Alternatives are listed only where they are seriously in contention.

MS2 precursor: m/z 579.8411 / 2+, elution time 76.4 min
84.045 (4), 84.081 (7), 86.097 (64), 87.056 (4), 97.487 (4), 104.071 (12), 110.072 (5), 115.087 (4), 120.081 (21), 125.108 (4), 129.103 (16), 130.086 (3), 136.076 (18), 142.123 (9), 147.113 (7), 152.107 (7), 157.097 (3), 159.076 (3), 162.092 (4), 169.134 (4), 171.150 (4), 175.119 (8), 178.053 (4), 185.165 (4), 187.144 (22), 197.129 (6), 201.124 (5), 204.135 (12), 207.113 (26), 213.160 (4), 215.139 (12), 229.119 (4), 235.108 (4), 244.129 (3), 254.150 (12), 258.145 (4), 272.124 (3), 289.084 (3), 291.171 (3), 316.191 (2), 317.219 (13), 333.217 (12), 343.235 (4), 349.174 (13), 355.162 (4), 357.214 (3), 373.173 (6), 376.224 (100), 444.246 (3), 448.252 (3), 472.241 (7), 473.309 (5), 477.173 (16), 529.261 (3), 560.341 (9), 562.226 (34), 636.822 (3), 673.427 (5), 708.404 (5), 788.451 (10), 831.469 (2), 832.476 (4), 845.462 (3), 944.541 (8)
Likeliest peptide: LTGVDLSGVLGK, probability 99%
Elemental formula: C51H91N13O17 | Calculated mass: 1157.6656 Da | Precursor error: +1.8 ppm | Explained intensity: 37% | Backbone bonds with an ion: 8 of 11 | Measured neutral mass: 1157.668 Da | Peptide ends: one end was not made by the enzyme | Residues whose order the peaks leave open: L1-T2, G3-V4, G8-V9
Assigned peaks:
  84.081 imm(K-NH3)
  86.097 imm(L/I)
  129.103 y1-H2O
  130.086 y1-NH3
  147.113 y1
  187.144 a2
  197.129 b2-H2O
  204.135 y2
  215.139 b2
  244.129 int(SGV)
  254.150 b3-H2O
  258.145 int(TGV)
  272.124 int(GVD)
  317.219 y3
  357.214 int(LSGV)
  373.173 int(TGVD)
  473.309 y5
  560.341 y6
  673.427 y7
  788.451 y8
  944.541 y10

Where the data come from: Experimental condition: organism: Montipora capitata; material: coral tissue and skeletal matrix. Digestion protease: trypsin. Instrument and fragmentation method: Q Exactive, HCD.